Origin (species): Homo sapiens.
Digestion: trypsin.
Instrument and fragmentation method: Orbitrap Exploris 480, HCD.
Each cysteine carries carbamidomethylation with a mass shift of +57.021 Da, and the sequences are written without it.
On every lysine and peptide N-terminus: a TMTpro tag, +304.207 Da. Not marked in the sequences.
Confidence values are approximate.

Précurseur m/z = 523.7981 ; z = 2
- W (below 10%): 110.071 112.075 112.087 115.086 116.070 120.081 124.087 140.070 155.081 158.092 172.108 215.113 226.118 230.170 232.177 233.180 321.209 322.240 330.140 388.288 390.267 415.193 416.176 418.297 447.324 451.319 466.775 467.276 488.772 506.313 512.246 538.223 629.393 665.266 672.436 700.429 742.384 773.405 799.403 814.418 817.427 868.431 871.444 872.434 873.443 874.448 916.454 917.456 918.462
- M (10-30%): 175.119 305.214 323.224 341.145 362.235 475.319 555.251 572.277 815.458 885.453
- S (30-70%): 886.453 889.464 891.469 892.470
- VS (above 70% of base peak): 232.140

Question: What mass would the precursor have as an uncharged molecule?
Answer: 1045.582 Da, the result of (m/z minus 1.00728) times 2.

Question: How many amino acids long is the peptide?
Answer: 8 residues long.

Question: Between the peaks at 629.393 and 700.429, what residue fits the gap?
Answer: That is a gap of 71.036, so it matches alanine (A) (residue mass 71.037).

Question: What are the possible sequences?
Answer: GLPGADGR
P(correct): 0.98

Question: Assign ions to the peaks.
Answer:
112.087: immonium R-NH3
158.092: y1-NH3
175.119: y1
215.113: y2-NH3
226.118: int PGA
232.140: y2
305.214: intact tag
330.140: y3-NH3
341.145: int PGAD
362.235: b1
447.324: a2
475.319: b2
555.251: y6-NH3
572.277: y6
629.393: b4
672.436: a5
700.429: b5
815.458: b6